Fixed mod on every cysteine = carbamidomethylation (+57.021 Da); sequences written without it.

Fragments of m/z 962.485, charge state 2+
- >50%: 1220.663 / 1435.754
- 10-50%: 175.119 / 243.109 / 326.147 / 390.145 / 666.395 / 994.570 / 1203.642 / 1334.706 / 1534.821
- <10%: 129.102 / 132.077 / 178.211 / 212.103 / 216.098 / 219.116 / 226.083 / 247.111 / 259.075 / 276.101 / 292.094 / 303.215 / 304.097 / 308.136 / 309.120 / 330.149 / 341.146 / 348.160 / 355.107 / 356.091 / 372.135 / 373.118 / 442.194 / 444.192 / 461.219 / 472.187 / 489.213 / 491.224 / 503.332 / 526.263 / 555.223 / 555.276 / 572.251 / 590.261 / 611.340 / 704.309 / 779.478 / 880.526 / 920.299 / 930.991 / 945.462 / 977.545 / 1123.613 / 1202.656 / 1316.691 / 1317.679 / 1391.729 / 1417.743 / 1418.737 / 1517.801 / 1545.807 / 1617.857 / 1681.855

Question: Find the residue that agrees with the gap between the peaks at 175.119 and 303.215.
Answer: The observed gap, 128.096, agrees with the residue mass of lysine (K), 128.095.

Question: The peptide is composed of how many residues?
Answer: Residue count: 16.

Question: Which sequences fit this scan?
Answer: NQM(+15.99)VTNPENTIYSIKR
Match probability: 0.99
Other candidates: -

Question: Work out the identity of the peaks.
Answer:
ion	m/z
y10	1220.663
y12	1435.754
b3	390.145
y11	1334.706
b2	243.109
y13	1534.821
y8	994.570
y5	666.395
y1	175.119
y10-NH3	1203.642
b3-CH4SO	326.147
y14-CH4SO	1617.857
y11-NH3	1317.679
b2-NH3	226.083
b4	489.213
int(M(+15.99)V)	247.111
b3-NH3	373.118
y4	503.332
y7	880.526
y2	303.215
y12-NH3	1418.737
y9	1123.613
int(M(+15.99)V-CO)	219.116
y6	779.478
b5	590.261
b5-H2O	572.251
y10-H2O	1202.656
a4	461.219
y13-NH3	1517.801
int(M(+15.99)VT-H2O)	330.149
y8-NH3	977.545
y12-H2O	1417.743
b3-H2O	372.135
int(NPE)	341.146
int(M(+15.99)VT)	348.160
int(TNPE)	442.194
b4-NH3	472.187
int(NP)	212.103
b5-CH4SO	526.263
int(TN)	216.098
y11-H2O	1316.691
y14	1681.855
int(QM(+15.99))	276.101
int(PENTI)	555.276
b6	704.309

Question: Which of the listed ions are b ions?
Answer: b2, b3, b4, b5 and b6.